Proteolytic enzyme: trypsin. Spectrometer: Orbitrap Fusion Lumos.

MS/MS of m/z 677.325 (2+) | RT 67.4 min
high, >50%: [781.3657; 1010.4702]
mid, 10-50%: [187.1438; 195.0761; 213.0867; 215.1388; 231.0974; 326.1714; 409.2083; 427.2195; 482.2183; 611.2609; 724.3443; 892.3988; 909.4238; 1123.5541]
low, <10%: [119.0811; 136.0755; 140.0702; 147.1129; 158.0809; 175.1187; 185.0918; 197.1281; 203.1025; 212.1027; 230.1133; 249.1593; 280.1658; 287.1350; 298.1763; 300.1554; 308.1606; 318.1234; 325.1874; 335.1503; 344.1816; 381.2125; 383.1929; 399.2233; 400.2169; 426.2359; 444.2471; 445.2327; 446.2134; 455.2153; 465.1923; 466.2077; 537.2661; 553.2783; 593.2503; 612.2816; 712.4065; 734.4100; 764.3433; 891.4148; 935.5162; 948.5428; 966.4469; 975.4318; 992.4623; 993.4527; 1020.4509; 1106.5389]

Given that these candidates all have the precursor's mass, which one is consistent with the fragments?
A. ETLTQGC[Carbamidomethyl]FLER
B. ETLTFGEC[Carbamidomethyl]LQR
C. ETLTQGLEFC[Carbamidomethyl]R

C
The number of matched b and y ions is 10 for A, 8 for B and 13 for C.

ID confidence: secure, 99%
Explained peaks: {"y1": 175.1187, "y2": 335.1503, "y3": 482.2183, "y4": 611.2609, "y5": 724.3443, "y6": 781.3657, "y7": 909.4238, "y7^2+": 455.2153, "y8": 1010.4702, "y9": 1123.5541, "b2": 231.0974, "b3": 344.1816, "b4": 445.2327, "y2-17": 318.1234, "y3-17": 465.1923, "y4-18": 593.2503, "y6-17": 764.3433, "y7-18": 891.4148, "y7-17": 892.3988, "y7-18^2+": 446.2134, "y8-18": 992.4623, "y8-17": 993.4527, "y9-17": 1106.5389, "y9-18^2+": 553.2783, "b2-18": 213.0867, "b3-18": 326.1714, "b4-18": 427.2195, "a2": 203.1025, "TL-28 internal": 187.1438, "TL-18 internal": 197.1281, "TQ-18 internal": 212.1027, "TL internal": 215.1388, "TQ internal": 230.1133, "TQG internal": 287.1350, "GLE internal": 300.1554, "LTQG internal": 400.2169, "TLTQ internal": 444.2471}